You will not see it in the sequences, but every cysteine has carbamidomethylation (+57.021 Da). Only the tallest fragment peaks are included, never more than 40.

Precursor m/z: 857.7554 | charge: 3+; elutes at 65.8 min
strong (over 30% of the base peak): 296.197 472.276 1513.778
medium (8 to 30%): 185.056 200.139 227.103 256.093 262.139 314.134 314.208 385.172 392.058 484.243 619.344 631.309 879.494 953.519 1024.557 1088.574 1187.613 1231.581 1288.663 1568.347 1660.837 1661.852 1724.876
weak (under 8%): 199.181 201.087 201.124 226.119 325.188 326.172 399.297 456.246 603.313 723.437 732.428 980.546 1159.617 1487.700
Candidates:
#1 DSAESSAAKPNLYQETFIFPLDK (prob. 90%)
PTMs: none
Mass error: -3.8 ppm
Share of listed intensity explained: 30%
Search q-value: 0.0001
From protein: Actin-related protein 10, arp10 (G4V8Q5)
Position in protein: 229-251
Order not shown by the fragments: D1-K9, P10-E15, P20-L21, D22-K23
Ions assigned: 262.139 is y2 | 472.276 is y4 | 619.344 is y5 | 732.428 is y6 | 879.494 is y7 | 980.546 is y8 | 1724.876 is y14 | 185.056 is b2-18 | 256.093 is b3-18 | 200.139 is internal AK | 201.087 is internal AE | 325.188 is internal PNL | 326.172 is internal PLD
Probable co-eluting peptide: LSLIPESAVFPQTYAGSSPIHSLR (3+, m/z 857.46): 201.124 is b2 | 314.208 is b3 | 953.519 is y9 | 1024.557 is y10 | 1187.613 is y11 | 1288.663 is y12 | 1513.778 is y14 | 1660.837 is y15

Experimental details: Sample species: Schistosoma mansoni. Proteins were cut into peptides with trypsin.